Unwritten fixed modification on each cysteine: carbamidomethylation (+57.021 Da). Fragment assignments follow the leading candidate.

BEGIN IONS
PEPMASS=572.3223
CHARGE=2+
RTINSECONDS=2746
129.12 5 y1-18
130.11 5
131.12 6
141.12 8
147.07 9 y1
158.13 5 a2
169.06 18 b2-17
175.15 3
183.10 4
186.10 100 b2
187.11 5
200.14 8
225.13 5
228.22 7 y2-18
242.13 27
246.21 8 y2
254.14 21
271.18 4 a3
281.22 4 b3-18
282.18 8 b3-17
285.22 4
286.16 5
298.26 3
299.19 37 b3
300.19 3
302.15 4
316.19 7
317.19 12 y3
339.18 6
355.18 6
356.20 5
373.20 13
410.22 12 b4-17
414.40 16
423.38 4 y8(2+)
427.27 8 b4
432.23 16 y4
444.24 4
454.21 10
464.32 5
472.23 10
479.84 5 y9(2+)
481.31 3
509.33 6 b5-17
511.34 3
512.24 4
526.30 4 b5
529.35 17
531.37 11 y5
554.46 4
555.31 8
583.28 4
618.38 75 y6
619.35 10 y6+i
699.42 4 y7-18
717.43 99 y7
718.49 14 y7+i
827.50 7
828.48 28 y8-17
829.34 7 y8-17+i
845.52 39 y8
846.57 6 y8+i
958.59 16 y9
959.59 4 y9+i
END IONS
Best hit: ANLQVSVDAVK
How sure: 99%
Modifications: none
Monoisotopic mass: 1142.6295 Da
Bonds covered: 9 of 10
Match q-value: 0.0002
Source protein: Malate dehydrogenase (mdh, A0A7Y7QVV7)
Observed mass: 1142.630 Da

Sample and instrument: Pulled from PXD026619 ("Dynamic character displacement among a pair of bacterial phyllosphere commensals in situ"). Organisms in this study: Rhizobium sp. Leaf68 and Sphingomonas sp. Leaf257. The protein sample was treated with trypsin for digestion. The measurements used Orbitrap Fusion as the mass spectrometer and HCD for fragmentation. Fragment tolerance: 0.5 m/z.